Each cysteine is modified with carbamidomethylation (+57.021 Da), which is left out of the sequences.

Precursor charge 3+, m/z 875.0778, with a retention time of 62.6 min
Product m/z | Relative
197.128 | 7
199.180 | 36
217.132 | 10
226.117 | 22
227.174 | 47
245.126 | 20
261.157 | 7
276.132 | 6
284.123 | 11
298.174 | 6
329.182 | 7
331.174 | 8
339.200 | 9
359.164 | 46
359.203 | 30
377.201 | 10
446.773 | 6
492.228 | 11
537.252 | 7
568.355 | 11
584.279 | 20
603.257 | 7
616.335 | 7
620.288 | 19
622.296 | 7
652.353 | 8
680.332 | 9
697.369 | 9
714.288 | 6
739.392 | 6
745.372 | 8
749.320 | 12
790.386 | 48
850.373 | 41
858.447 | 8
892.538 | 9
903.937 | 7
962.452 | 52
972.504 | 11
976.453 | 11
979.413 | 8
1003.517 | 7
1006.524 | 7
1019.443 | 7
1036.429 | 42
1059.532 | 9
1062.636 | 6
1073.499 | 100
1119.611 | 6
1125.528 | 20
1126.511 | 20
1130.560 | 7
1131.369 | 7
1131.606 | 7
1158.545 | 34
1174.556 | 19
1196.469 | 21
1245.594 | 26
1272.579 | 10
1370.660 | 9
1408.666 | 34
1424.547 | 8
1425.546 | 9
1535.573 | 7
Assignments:
377.201,y3 +TEK
492.228,y4 +D
620.288,y5 +Q
749.320,y6 +E
850.373,y7 +T
979.413,y8 +E
1036.429,y9 +G
1196.469,y10 +C
1424.547,y12 +NN
1019.443,y17^2
227.174,b2 +LL
603.257,y5-NH3
1535.573,y13-NH3
199.180,a2
339.200,int PQL
584.279,int PFNPQ
1425.546,y12 isotope
Proposed sequence: LLPFNPQLFQNNCGETEQDTEK isolated at M+1
Match confidence: strong
Close rivals: none found
Mods: only the fixed ones; Theoretical neutral mass: 2621.2068 Da

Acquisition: Sample from Homo sapiens. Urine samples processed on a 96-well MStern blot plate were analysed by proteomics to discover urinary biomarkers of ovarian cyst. Experimental condition: material: urine; method: MStern blot, Q Exactive, 75 min gradient, DDA. Protease: trypsin. Ions fragmented via HCD.